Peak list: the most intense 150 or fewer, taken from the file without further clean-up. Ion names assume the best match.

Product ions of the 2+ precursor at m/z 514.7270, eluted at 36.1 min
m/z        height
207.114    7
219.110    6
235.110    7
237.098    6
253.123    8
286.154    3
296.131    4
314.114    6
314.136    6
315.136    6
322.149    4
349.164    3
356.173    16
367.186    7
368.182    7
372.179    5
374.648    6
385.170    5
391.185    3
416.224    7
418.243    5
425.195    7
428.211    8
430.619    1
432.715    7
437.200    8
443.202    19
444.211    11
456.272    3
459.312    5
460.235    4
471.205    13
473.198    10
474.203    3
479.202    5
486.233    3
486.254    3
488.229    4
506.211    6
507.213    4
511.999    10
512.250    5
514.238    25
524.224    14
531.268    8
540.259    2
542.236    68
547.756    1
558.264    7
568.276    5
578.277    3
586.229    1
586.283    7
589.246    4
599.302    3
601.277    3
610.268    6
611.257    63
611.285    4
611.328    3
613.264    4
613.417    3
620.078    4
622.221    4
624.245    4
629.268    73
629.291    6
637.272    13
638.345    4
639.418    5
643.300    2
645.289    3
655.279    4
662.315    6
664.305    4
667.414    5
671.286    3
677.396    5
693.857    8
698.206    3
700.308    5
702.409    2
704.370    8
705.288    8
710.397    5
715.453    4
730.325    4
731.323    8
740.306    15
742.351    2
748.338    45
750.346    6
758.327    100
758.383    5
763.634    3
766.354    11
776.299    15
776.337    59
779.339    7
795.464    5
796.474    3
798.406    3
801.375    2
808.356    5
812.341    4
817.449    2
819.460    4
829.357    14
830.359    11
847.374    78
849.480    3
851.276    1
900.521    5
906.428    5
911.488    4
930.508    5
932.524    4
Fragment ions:
766.354,y7
471.205,b4
542.236,b5
629.268,b6
315.136,b6^2
776.337,b7
847.374,b8
748.338,y7-18
524.224,b5-18
611.257,b6-18
758.327,b7-18
829.357,b8-18
235.110,a2
443.202,a4
514.238,a5
601.277,a6
506.211,p-17^2
356.173,internal FAH
830.359,b8-18 isotope
Candidates, best first: {"DFAHASFAY": 0.99}
Elemental formula: C49H61N11O14; Precursor mass error: -0.5 ppm; Share of listed intensity explained: 56%; From protein: Isocitrate dehydrogenase [NADP] (CCNA_02607, A0A0H3C9I5); Protein's organism: Caulobacter vibrioides; Precursor neutral mass: 1027.439 Da; Peptide ends: one end was not made by the enzyme; Order taken from the database: D1-F2, A3-H4

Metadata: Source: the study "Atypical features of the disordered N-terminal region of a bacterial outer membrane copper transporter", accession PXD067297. The sample was sourced from Caulobacter vibrioides NA1000. Recorded for this sample: strain: NA1000; medium: PYE. enzyme=trypsin. Spectra from timsTOF Pro.